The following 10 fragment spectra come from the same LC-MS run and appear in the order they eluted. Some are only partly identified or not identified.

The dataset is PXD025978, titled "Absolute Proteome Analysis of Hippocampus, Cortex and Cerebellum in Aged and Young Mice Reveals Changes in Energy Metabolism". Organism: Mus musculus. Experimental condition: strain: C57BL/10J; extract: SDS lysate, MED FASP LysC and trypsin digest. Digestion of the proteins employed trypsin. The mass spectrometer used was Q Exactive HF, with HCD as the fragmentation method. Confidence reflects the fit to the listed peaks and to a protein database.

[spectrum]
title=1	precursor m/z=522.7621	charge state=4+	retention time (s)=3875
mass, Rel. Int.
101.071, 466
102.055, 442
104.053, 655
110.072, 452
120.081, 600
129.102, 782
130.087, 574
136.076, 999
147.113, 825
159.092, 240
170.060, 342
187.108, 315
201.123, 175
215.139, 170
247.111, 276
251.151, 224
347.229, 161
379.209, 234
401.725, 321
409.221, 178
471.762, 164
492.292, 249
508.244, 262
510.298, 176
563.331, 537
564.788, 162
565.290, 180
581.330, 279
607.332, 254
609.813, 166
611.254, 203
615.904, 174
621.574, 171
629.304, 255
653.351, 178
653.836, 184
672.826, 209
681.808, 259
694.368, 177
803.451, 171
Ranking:
#1 ERIDTRN(+0.98)ELESYAYSLK (0.90)
Mods: deamidation on N7; Mass error: +1.0 ppm; Share of listed intensity explained: 41%; Neutral mass: 2087.019 Da
Peaks accounted for:
| m/z | ion |
|---|---|
| 136.076 | Y immonium |
| 147.113 | y1 |
| 129.102 | y1-H2O |
| 130.087 | y1-NH3 |
| 102.055 | a1 |
| 581.330 | y5 |
| 508.244 | b8 2+ |
| 629.304 | b10 2+ |
| 672.826 | b11 2+ |
| 565.290 | b9 2+ M+1 |
| 510.298 | y4 |
| 564.788 | b9 2+ |
| 347.229 | y3 |

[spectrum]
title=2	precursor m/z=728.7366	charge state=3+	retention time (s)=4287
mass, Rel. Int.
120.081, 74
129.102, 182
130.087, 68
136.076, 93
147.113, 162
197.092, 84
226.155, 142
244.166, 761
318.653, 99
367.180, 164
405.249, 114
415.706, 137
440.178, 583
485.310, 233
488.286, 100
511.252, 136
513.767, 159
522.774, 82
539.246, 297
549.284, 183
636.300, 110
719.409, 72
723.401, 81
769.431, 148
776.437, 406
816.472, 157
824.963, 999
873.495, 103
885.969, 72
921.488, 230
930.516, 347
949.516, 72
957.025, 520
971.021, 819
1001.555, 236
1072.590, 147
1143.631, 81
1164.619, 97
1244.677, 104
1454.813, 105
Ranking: unknown
Neutral mass: 2183.188 Da

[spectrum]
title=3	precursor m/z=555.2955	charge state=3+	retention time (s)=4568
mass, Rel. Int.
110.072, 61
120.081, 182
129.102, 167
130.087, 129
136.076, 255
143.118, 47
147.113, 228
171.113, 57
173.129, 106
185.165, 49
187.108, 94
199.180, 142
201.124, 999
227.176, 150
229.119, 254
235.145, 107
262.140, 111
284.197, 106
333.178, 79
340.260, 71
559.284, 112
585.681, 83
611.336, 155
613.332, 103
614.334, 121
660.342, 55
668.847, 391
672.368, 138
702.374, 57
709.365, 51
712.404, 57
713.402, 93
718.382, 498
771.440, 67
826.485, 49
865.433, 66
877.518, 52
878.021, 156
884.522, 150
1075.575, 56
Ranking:
#1 DIVN(+0.98)GLRSVQTFADK (0.99)
Mods: deamidation on N4; Mass error: +4.2 ppm; Share of listed intensity explained: 57%; Neutral mass: 1662.865 Da
Peaks accounted for:
| m/z | ion |
|---|---|
| 201.124 | a2 |
| 718.382 | y13 2+ |
| 668.847 | y12 2+ |
| 229.119 | b2 |
| 147.113 | y1 |
| 120.081 | F immonium |
| 129.102 | y1-H2O |
| 611.336 | y11 2+ |
| 130.087 | y1-NH3 |
| 262.140 | y2 |
| 187.108 | internal SV |
| 333.178 | y3 |
| 171.113 | internal GL |
| 143.118 | internal GL-CO |

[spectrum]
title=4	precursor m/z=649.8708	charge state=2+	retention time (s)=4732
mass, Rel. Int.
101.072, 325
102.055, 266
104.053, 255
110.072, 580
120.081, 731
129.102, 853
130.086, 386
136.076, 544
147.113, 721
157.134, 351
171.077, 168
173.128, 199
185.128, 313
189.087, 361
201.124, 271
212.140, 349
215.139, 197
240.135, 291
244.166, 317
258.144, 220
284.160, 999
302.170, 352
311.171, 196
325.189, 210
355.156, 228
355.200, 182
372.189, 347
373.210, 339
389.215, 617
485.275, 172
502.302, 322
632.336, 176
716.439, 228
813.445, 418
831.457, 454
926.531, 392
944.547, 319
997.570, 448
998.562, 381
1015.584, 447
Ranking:
#1 TSIAID(-18.01)TIINQK (0.85)
#2 something unlisted (0.15)
Mods: dehydration on D6; Mass error: +2.2 ppm; Share of listed intensity explained: 62%; Neutral mass: 1297.727 Da
Peaks accounted for:
| m/z | ion |
|---|---|
| 284.160 | b3-H2O |
| 129.102 | y1-H2O |
| 147.113 | y1 |
| 389.215 | y3 |
| 997.570 | y9 |
| 813.445 | y7 |
| 926.531 | y8 |
| 130.086 | y1-NH3 |
| 189.087 | b2 |
| 302.170 | b3 |
| 157.134 | internal IA-CO |
| 372.189 | y3-NH3 |
| 373.210 | b4 |
| 101.072 | Q immonium |
| 502.302 | y4 |
| 185.128 | internal IA |
| 201.124 | internal SI |
| 716.439 | y6 |
| 258.144 | y2-NH3 |
| 173.128 | internal SI-CO |
| 215.139 | internal TI |
| 355.200 | b4-H2O |
| 485.275 | y4-NH3 |
| 171.077 | b2-H2O |

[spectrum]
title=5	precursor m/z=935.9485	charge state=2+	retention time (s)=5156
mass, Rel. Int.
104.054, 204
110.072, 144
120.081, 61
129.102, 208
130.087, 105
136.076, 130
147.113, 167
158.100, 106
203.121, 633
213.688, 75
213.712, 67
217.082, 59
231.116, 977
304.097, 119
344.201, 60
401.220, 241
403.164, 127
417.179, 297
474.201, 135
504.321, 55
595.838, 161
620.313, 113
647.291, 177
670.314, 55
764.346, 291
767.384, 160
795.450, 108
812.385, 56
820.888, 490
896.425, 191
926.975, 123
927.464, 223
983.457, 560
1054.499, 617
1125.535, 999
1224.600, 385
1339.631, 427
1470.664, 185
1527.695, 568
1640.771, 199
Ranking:
#1 MVIGMDVAASEFYRD(-18.01)GK (0.85)
#2 something unlisted (0.15)
Mods: dehydration on D15; Mass error: +3.8 ppm; Share of listed intensity explained: 88%; Neutral mass: 1869.882 Da
Peaks accounted for:
| m/z | ion |
|---|---|
| 1125.535 | y10 |
| 231.116 | b2 |
| 203.121 | a2 |
| 1054.499 | y9 |
| 1527.695 | y14 |
| 983.457 | y8 |
| 820.888 | y15 2+ |
| 1339.631 | y12 |
| 1224.600 | y11 |
| 417.179 | internal IGMD |
| 764.346 | y14 2+ |
| 401.220 | b4 |
| 129.102 | y1-H2O |
| 104.054 | M immonium |
| 1640.771 | y15 |
| 896.425 | y7 |
| 1470.664 | y13 |
| 647.291 | b6 |
| 147.113 | y1 |
| 767.384 | y6 |
| 136.076 | Y immonium |
| 403.164 | internal GMDV |
| 304.097 | internal GMD |
| 620.313 | y5 |
| 130.087 | y1-NH3 |
| 120.081 | F immonium |
| 344.201 | b3 |
| 217.082 | internal SE |
| 812.385 | y15-NH3 2+ |
| 670.314 | y12 2+ |

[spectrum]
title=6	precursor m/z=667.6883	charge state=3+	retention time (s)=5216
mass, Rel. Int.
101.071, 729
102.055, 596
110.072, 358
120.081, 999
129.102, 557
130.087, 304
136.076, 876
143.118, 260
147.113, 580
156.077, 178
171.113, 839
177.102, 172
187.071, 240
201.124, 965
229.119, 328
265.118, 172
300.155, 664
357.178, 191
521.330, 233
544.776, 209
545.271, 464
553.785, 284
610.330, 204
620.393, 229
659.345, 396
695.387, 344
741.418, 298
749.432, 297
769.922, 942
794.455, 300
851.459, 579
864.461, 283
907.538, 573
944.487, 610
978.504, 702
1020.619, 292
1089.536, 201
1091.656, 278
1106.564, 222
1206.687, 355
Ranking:
#1 LGEYGFQN(+0.98)AILVRYTQK (0.98)
Mods: deamidation on N8; Mass error: +3.2 ppm; Share of listed intensity explained: 66%; Neutral mass: 2000.043 Da
Peaks accounted for:
| m/z | ion |
|---|---|
| 120.081 | F immonium |
| 769.922 | y13 2+ |
| 136.076 | Y immonium |
| 171.113 | b2 |
| 101.071 | Q immonium |
| 300.155 | b3 |
| 944.487 | y16 2+ |
| 102.055 | E immonium |
| 147.113 | y1 |
| 851.459 | y14 2+ |
| 907.538 | y7 |
| 129.102 | y1-H2O |
| 1206.687 | y10 |
| 695.387 | y5 |
| 130.087 | y1-NH3 |
| 794.455 | y6 |
| 741.418 | y12 2+ |
| 1020.619 | y8 |
| 1091.656 | y9 |
| 143.118 | a2 |
| 187.071 | internal GE |
| 265.118 | internal YT |

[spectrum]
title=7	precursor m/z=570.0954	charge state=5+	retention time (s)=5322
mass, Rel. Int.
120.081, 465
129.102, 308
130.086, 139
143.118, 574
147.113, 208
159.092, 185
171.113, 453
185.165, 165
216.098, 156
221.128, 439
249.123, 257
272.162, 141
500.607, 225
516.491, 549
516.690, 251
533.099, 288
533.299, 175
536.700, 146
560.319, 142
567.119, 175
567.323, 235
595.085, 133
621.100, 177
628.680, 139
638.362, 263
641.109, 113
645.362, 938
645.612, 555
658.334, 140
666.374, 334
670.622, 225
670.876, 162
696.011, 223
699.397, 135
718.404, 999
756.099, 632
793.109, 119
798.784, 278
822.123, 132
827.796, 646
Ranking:
#1 TFLVWINEEDHLRVISMQKGGNMK picked at isotope +1 (0.20)
#2 TFLVWIN(+0.98)EEDHLRVISMQKGGNMK (0.15)
#3 TFLVWINEEDHLRVISMQKGGN(+0.98)MK (0.10)
#4 something unlisted (0.55)
Deamidation and a 13C precursor both add about 1 Da.
Neutral mass: 2845.441 Da (M+1 peak)
Peaks accounted for, assuming the first:
| m/z | ion |
|---|---|
| 120.081 | F immonium |
| 221.128 | a2 |
| 129.102 | y1-H2O |
| 249.123 | b2 |
| 696.011 | y18 3+ |
| 147.113 | y1 |
| 159.092 | W immonium |
| 130.086 | y1-NH3 |

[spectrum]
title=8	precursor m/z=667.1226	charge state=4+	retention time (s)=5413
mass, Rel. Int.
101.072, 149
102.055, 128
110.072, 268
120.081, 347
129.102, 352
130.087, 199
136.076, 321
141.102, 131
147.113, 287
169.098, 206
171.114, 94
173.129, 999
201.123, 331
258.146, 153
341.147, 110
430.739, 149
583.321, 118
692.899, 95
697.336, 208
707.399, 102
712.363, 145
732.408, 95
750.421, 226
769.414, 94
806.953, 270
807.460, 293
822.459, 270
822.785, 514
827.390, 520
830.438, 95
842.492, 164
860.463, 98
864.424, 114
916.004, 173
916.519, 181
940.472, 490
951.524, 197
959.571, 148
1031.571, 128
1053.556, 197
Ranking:
#1 SLGIIYRDLKPENILLDEEGHIK (0.90)
Mods: none; Mass error: +4.7 ppm; Share of listed intensity explained: 63%; Neutral mass: 2664.461 Da
Peaks accounted for:
| m/z | ion |
|---|---|
| 173.129 | a2 |
| 827.390 | y7 |
| 940.472 | y8 |
| 129.102 | y1-H2O |
| 201.123 | b2 |
| 136.076 | Y immonium |
| 807.460 | b14 2+ M+1 |
| 147.113 | y1 |
| 806.953 | b14 2+ |
| 822.459 | y21 3+ |
| 110.072 | H immonium |
| 750.421 | b13 2+ |
| 130.087 | y1-NH3 |
| 1053.556 | y9 |
| 258.146 | b3 |
| 712.363 | y6 |
| 102.055 | E immonium |
| 583.321 | y5 |
| 341.147 | internal PEN |
| 171.114 | internal LG |

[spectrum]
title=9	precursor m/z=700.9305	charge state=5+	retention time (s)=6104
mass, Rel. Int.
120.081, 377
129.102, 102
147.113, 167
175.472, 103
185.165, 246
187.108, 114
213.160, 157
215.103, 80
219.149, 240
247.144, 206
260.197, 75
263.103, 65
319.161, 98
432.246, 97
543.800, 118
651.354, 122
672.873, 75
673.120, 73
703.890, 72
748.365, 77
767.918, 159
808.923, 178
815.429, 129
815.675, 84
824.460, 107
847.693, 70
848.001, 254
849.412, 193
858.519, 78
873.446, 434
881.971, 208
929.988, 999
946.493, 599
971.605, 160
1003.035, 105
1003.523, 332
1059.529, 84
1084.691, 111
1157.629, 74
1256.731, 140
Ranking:
#1 DVVVDLVCYRRN(+0.98)GHNEMDEPMFTQPLMYK (0.30)
#2 DVVVDLVCYRRNGHN(+0.98)EMDEPMFTQPLMYK (0.05)
#3 something unlisted (0.65)
The peaks do not settle the modification site.
Neutral mass: 3499.616 Da
Peaks accounted for, assuming the first:
| m/z | ion |
|---|---|
| 120.081 | F immonium |
| 147.113 | y1 |
| 651.354 | y5 |
| 187.108 | a2 |
| 129.102 | y1-H2O |
| 215.103 | b2 |

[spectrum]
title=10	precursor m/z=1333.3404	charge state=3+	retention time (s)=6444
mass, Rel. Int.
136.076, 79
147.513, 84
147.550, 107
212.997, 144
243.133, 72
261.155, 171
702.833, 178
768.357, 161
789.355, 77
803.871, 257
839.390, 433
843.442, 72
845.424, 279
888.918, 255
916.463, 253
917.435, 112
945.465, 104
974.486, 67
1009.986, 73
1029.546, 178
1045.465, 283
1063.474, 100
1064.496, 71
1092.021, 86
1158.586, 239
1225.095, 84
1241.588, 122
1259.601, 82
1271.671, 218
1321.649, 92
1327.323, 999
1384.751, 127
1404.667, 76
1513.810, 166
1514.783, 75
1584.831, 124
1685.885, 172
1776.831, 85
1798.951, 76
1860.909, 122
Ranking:
#1 GN(+0.98)YAERVGAGAPVYM(+15.99)AAVLEYLTAEILELAGNAARDNK (0.60)
#2 GNYAERVGAGAPVYM(+15.99)AAVLEYLTAEILELAGNAARDNK picked at isotope +1 (0.20)
#3 GNYAERVGAGAP(+15.99)VYMAAVLEYLTAEILELAGNAARDNK picked at isotope +1 (0.05)
Neutral mass: 3996.999 Da
Peaks accounted for, assuming the first:
| m/z | ion |
|---|---|
| 1327.323 | precursor-H2O 3+ |
| 839.390 | b17-H2O 2+ |
| 845.424 | y8 |
| 803.871 | b16-H2O 2+ |
| 888.918 | b18-H2O 2+ |
| 916.463 | y9 |
| 1158.586 | y11 |
| 1271.671 | y12 |
| 1029.546 | y10 |
| 1685.885 | y16 |
| 261.155 | y2 |
| 1513.810 | y14 |
| 768.357 | b15-H2O 2+ |
| 1384.751 | y13 |
| 1584.831 | y15 |
| 1860.909 | b36-NH3 2+ |
| 945.465 | b19-H2O 2+ |
| 1092.021 | b21-NH3 2+ |
| 1776.831 | b18-H2O |
| 136.076 | Y immonium |
| 1798.951 | y17 |
| 1009.986 | b20-H2O 2+ |
| 243.133 | internal LE |
| 843.442 | y16 2+ |